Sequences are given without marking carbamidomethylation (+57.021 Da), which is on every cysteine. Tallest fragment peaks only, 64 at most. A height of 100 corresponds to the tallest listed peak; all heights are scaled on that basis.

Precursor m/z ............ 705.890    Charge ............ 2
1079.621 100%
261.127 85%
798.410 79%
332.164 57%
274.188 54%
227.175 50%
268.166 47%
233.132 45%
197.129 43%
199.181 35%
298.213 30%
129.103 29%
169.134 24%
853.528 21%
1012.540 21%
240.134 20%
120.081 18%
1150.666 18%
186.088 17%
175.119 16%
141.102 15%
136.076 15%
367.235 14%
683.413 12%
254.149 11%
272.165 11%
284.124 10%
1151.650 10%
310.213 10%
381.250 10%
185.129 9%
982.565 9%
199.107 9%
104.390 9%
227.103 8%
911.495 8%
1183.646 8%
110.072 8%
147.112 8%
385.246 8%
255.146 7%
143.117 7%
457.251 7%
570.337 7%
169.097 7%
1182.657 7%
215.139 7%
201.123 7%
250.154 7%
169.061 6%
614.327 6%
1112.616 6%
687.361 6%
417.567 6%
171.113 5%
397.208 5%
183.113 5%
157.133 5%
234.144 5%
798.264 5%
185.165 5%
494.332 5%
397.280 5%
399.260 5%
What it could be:
1. M[Oxidation]LAPEGLLLNAPR | 99%
Molecular formula: C62H107N17O18S
Share of listed intensity explained: 43%
Bonds covered: 8 of 12
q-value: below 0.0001
Protein: Acetylornithine aminotransferase 2 (argD2, Q7WDN7)
Taxon: Bordetella bronchiseptica
Measured neutral mass: 1409.765 Da
Ion assignments: y(10) (1079.621), b(2) (261.127), b(3) (332.164), b(3)-CH4SO (268.166), a(2) (233.132), b(2)-CH4SO (197.129), y(8) (853.528), y(11) (1150.666), y(1) (175.119), y(6) (683.413), int. PEG (284.124), y(9) (982.565), y(2)-NH3 (255.146), y(4) (457.251), y(5) (570.337), int. PEGL (397.208)
Probable co-eluting peptide: ILAVTLPSPAGDVR, 2+, precursor 704.91. Ions: b(2) (227.175), y(2) (274.188), b(3) (298.213), b(4) (397.280), y(6) (614.327), y(8) (798.410), y(9) (911.495), y(10) (1012.540)

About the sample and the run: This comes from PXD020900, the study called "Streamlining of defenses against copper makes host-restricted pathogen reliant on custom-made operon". Derived from Bordetella bronchiseptica. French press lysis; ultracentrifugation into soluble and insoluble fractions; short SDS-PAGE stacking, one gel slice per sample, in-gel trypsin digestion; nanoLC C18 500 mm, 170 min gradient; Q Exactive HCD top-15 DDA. Recorded for this sample: material: cells; medium: Stainer-Scholte medium. enzyme=trypsin. Mass spectrometer: Q Exactive.